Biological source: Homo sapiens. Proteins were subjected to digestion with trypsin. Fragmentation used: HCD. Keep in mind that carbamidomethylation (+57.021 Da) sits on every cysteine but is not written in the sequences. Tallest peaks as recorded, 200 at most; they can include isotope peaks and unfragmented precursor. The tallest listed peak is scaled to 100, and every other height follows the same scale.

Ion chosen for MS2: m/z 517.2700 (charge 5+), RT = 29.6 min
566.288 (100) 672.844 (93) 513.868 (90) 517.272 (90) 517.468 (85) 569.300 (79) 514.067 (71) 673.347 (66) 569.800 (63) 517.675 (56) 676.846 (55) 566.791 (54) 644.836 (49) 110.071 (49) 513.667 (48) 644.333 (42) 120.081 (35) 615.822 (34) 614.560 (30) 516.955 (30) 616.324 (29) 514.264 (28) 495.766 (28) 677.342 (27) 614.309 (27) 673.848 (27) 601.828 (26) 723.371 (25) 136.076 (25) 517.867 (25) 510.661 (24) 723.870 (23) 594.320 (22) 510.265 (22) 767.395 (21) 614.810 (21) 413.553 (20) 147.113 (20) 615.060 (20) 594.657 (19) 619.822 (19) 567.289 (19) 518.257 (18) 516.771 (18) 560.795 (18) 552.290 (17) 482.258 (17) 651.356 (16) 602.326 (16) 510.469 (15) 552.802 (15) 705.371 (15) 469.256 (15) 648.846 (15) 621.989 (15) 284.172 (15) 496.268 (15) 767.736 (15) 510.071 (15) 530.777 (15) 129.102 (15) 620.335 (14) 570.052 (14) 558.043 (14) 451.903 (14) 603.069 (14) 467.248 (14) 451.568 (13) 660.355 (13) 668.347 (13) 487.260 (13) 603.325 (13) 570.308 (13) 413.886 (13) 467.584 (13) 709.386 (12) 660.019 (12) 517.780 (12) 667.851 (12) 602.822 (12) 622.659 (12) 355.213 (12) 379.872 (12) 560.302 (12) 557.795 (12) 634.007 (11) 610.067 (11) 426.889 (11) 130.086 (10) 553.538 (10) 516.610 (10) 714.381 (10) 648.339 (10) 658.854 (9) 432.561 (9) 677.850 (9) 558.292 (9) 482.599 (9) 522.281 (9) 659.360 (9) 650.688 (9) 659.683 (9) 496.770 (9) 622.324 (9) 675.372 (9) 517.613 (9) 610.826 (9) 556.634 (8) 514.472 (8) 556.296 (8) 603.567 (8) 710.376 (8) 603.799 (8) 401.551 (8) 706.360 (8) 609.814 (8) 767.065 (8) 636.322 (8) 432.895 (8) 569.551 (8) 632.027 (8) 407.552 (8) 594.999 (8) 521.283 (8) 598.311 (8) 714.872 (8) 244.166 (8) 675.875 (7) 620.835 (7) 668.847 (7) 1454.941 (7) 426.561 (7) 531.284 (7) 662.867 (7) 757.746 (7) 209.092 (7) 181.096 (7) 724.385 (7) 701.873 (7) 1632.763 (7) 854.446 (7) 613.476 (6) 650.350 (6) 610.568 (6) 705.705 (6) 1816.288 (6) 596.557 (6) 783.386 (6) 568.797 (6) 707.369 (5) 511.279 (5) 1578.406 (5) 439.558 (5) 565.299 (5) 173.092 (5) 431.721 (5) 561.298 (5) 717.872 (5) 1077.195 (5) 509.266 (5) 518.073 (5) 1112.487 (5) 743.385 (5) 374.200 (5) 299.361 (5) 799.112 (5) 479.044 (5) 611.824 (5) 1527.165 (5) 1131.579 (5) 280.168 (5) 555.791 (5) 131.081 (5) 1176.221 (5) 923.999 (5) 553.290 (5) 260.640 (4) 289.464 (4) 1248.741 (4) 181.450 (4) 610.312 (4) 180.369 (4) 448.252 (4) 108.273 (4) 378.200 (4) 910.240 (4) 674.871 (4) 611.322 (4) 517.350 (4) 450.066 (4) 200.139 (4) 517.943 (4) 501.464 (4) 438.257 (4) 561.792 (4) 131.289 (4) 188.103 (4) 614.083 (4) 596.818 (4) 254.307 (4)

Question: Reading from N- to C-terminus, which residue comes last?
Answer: K (lysine).

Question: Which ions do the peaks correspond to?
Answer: 147.11: y1 +K; 284.17: y2 +H; 355.21: y3 +A; 469.26: y4 +N; 438.26: y7++ +RLH; 495.77: y8++ +D; 569.30: y9++ +F; 379.87: y9+++; 619.82: y10++ +T; 413.55: y10+++; 648.34: y11++ +G; 432.56: y11+++; 676.85: y12++ +G; 451.57: y12+++; 209.09: b2 +[Gln->pyro-Glu]-QP; 521.28: b5 +VRG; 530.78: b9++; 1131.58: b10 +A; 566.29: b10++; 615.82: b11++ +V; 644.33: b12++ +G; 672.84: b13++ +G; 723.37: b14++ +T; 621.99: b17+++ +FDR; 659.68: b18+++ +L; 705.37: b19+++ +H; 743.39: b20+++ +N; 767.07: b21+++ +A; 129.10: y1-H2O; 130.09: y1-NH3; 487.26: y8-NH3++; 560.30: y9-H2O++; 560.80: y9-NH3++; 610.83: y10-H2O++; 667.85: y12-H2O++; 717.87: y13-NH3++; 181.10: a2; 280.17: a3; 513.67: prec-H2O^5; 513.87: prec-NH3^5; 517.27: prec^5; 522.28: int DRLH; 110.07: imm. H; 120.08: imm. F; 136.08: imm. Y; 413.89: y10+++ 13C; 432.90: y11+++ 13C; 451.90: y12+++ 13C; 496.27: y8++ 13C; 496.77: y8++ 13C2; 514.07: prec-NH3^5 13C; 514.26: prec-NH3^5 13C2; 531.28: b9++ 13C; 561.30: y9-NH3++ 13C; 566.79: b10++ 13C; 567.29: b10++ 13C2; 569.80: y9++ 13C; 611.32: y10-H2O++ 13C; 611.82: y10-H2O++ 13C2; 616.32: b11++ 13C; 622.32: b17+++ 13C; 622.66: b17+++ 13C2; 644.84: b12++ 13C; 648.85: y11++ 13C; 660.02: b18+++ 13C; 660.36: b18+++ 13C2; 668.35: y12-H2O++ 13C; 668.85: y12-H2O++ 13C2; 673.35: b13++ 13C; 673.85: b13++ 13C2; 677.34: y12++ 13C; 677.85: y12++ 13C2; 705.71: b19+++ 13C; 723.87: b14++ 13C; 767.40: b21+++ 13C; 767.74: b21+++ 13C2

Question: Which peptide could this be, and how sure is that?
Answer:
1. [Gln->pyro-Glu]-QPVRGYYRGAVGGTFDRLHNAHK, probability 0.99

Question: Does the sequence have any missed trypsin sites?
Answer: The peptide has 3, after R4, R8 and R17.

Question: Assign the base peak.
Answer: At m/z 566.288: b10++, corresponding to the first 10 residues (QPVRGYYRGA), charge 2+.